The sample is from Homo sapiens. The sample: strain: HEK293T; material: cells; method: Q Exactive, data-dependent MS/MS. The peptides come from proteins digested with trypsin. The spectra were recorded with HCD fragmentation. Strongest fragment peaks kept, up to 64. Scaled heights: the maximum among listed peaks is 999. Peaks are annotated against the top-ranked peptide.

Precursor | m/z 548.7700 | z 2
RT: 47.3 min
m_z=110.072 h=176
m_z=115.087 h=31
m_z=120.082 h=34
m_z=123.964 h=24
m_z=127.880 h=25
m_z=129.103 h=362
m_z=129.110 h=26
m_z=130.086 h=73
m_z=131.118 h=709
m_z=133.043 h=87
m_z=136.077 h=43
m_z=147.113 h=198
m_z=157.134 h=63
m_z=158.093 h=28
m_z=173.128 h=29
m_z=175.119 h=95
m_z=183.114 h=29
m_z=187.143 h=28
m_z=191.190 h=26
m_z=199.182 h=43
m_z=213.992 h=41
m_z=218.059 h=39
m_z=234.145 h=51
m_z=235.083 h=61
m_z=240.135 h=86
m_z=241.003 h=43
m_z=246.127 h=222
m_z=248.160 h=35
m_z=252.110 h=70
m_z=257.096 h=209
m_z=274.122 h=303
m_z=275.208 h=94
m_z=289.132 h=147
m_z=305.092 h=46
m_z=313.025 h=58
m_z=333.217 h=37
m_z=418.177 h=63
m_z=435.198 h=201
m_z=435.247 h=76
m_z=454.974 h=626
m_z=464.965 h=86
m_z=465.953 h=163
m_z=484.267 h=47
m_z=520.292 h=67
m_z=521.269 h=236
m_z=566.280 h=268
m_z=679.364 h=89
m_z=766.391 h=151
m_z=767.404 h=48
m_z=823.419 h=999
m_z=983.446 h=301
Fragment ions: {"147.113": "y1", "275.208": "y2", "566.280": "y4", "679.364": "y5", "766.391": "y6", "823.419": "y7", "983.446": "y8", "274.122": "b2", "418.177": "b4", "129.103": "y1-H2O", "130.086": "y1-NH3", "246.127": "a2", "305.092": "int(C[Carbamidomethyl]GS)", "133.043": "immonium C(cam)"}
Match: LC[Carbamidomethyl]GSIMC[Carbamidomethyl]KK
Match confidence: 0.99
Chemical formula: C44H81N13O13S3
Intensity explained: 46%
Protein: Rabenosyn-5 (RBSN, Q9H1K0)
Observed mass: 1095.525 Da
Order taken from the database: M6-C7